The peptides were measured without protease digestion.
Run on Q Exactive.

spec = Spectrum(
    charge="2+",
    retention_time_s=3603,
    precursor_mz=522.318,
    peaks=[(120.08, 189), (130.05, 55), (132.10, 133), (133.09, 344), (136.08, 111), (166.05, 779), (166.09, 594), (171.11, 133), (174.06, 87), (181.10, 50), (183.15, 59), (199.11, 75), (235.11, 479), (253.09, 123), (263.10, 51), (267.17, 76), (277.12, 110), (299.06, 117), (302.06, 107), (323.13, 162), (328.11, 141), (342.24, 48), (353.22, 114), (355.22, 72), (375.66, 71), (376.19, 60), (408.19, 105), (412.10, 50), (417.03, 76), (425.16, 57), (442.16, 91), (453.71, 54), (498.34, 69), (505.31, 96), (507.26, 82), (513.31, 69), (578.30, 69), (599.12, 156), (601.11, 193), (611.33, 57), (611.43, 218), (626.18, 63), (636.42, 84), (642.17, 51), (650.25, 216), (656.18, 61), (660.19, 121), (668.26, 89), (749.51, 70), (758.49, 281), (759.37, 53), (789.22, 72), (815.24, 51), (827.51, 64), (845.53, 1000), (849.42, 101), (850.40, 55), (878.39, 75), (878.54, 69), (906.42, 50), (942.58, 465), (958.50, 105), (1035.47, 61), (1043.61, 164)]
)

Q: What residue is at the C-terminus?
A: L/I, leucine or isoleucine.

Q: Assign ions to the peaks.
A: y1 +L = 132.10, y3 +PL = 342.24, y4 +R = 498.34, y5 +L = 611.43, y6 +F = 758.49, y7 +S = 845.53, y8 +P = 942.58, b2 +TP = 199.11, y7-H2O = 827.51, b2-H2O = 181.10, a2 = 171.11, p-H2O++ = 513.31

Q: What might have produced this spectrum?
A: TPSFLRPLL (confidence 99%)

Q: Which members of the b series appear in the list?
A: b2.

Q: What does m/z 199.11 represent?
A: Peak at m/z 199.11, assigned b2: the first 2 residues (TP), charge 1+.

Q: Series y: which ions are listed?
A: y1, y3, y4, y5, y6, y7 and y8.

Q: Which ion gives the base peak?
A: m/z 845.53 corresponds to y7, i.e. the last 7 residues (SFLRPLL), charge 1+.